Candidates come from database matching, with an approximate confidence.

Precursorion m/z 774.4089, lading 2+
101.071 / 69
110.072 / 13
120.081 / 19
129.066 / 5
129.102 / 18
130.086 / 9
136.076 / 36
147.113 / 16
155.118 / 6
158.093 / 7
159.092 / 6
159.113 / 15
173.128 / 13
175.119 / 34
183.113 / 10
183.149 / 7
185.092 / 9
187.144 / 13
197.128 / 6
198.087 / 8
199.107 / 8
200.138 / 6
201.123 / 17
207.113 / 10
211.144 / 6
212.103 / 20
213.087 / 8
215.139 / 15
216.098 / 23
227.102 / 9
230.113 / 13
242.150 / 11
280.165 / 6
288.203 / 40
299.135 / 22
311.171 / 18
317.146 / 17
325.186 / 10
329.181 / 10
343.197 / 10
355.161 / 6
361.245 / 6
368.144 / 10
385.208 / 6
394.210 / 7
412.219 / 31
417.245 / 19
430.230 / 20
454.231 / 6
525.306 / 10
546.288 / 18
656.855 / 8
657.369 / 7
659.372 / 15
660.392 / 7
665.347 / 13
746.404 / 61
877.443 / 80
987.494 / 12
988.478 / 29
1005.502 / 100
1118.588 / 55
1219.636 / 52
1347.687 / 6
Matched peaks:
* 1005.502 = y8
* 877.443 = y7
* 101.071 = immonium Q
* 746.404 = y6
* 1118.588 = y9
* 1219.636 = y10
* 288.203 = y2
* 175.119 = y1
* 412.219 = b4-H2O
* 988.478 = y8-NH3
* 216.098 = int SQ
* 299.135 = int SQT-H2O
* 212.103 = int QT-H2O
* 430.230 = b4
* 417.245 = y3
* 311.171 = b3-H2O
* 546.288 = y4
* 201.123 = b2
* 317.146 = int SQT
* 659.372 = y5
* 215.139 = int TL
* 230.113 = int QT
* 173.128 = a2
* 665.347 = y11-H2O 2+
* 187.144 = int TL-CO
* 987.494 = y8-H2O
* 242.150 = int LQ
* 325.186 = int QTL-H2O
* 343.197 = int QTL
* 183.113 = b2-H2O
* 329.181 = b3
* 525.306 = b5-H2O
* 198.087 = int SQ-H2O
* 158.093 = y1-NH3
* 197.128 = int TL-H2O
* 1347.687 = y11
Candidate: LSQTLQMSLEELR, 99%
Modified residues: none
Chemical formula: C65H114N18O23S
Precursor mass error: +0.5 ppm
Bond coverage: 11 of 12
From protein: LD23155p (Rbpn-5, Q9W2M0)
Taxon: Drosophila melanogaster
Stretches of unproven order: L1-S2

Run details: Sample origin: Drosophila melanogaster. Protease: trypsin. Measured on Q Exactive (HCD).